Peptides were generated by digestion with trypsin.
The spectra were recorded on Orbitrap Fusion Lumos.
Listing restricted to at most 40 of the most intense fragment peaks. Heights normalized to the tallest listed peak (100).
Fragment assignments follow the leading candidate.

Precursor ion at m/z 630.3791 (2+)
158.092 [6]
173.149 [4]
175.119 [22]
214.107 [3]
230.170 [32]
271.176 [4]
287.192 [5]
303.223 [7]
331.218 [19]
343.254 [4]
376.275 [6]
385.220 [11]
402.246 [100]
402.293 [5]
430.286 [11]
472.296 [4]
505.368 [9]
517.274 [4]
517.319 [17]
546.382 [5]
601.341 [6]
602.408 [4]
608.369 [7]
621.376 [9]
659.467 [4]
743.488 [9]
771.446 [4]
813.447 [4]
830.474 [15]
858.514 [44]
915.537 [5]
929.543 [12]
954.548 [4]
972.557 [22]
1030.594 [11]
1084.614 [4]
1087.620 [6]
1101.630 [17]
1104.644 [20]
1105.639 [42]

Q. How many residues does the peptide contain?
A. The peptide has 10 residues.

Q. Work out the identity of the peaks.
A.
175.119  y(1) +R
402.246  y(4) +GGL
517.274  y(5) +D
830.474  y(8) +SLL
929.543  y(9) +V
331.218  b(1) +(+229.16)-T
430.286  b(2) +V
517.319  b(3) +S
743.488  b(5) +LL
858.514  b(6) +D
915.537  b(7) +G
972.557  b(8) +G
158.092  y(1)-NH3
271.176  y(2)-NH3
385.220  y(4)-NH3
813.447  y(8)-NH3
954.548  b(8)-H2O
303.223  a(1)
402.293  a(2)
621.376  precursor-H2O²⁺
230.170  whole tag

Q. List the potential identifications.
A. (+229.16)-TVSLLDGGLR (confident, 99%)

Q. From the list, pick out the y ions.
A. y1, y4, y5, y8 and y9.

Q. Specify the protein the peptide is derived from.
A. Sulfurtransferase (A0A8C0MUT2), residues 586 to 595; number of other genes with the same peptide: 1.

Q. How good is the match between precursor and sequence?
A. The theoretical m/z is 630.3797, which gives an error of -0.9 ppm.

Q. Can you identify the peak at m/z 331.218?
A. The identity of the m/z 331.218 peak is b(1): the first residue (T), charge 1+.